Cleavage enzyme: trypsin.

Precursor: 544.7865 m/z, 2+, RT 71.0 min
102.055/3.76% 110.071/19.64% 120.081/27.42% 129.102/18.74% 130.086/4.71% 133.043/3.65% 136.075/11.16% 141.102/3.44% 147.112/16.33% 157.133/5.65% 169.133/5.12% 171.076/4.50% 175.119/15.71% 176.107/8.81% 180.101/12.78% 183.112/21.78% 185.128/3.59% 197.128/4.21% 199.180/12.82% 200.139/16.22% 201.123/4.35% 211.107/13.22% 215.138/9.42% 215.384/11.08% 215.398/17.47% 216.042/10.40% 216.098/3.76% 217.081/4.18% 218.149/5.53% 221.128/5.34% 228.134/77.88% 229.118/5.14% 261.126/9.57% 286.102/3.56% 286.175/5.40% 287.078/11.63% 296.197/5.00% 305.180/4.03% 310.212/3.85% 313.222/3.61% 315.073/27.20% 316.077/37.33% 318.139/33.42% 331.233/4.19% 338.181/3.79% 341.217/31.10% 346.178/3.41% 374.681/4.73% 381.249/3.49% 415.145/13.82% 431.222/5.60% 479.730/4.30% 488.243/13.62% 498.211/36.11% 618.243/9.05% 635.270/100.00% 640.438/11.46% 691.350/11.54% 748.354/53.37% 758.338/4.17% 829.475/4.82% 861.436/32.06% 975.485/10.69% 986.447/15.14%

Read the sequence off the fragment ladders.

Precursor neutral mass is 1087.558 Da (m/z 544.7865, charge state 2+).

Stepping through the y ions from the C-terminus, beginning from water plus a proton (19.018):
y1 175.119: +156.101 = R
y2 338.181: +163.062 = Y
y3 498.211: +160.030 = C(+57.02)
y4 635.270: +137.059 = H
y5 748.354: +113.084 = L/I
y6 861.436: +113.082 = L/I
y7 975.485: +114.049 = N
MH+ - last y ion: 113.08 = L/I

b fragments, read from the N-terminus, starting with one proton (1.007):
b2 228.134: +227.127 = a gap, perhaps A + R, or L/I + N, or Q + V
b3 341.217: +113.083 = L/I

The peptide LNLIHC[Carbamidomethyl]YR is the match, with a theoretical mass of 1087.560 Da. The steps do not tell L from I, so the letters chosen there are not shown by the ladders.

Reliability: very strong
Marked peaks: {"110.071": "imm. H", "133.043": "imm. C(cam)", "136.075": "imm. Y", "175.119": "y1", "200.139": "a2", "211.107": "b2-NH3", "228.134": "b2", "313.222": "a3", "318.139": "y4++", "338.181": "y2", "341.217": "b3", "374.681": "y5++", "431.222": "y6++", "479.730": "y7-NH3++", "488.243": "y7++", "498.211": "y3", "618.243": "y4-NH3", "635.270": "y4", "748.354": "y5", "861.436": "y6", "975.485": "y7"}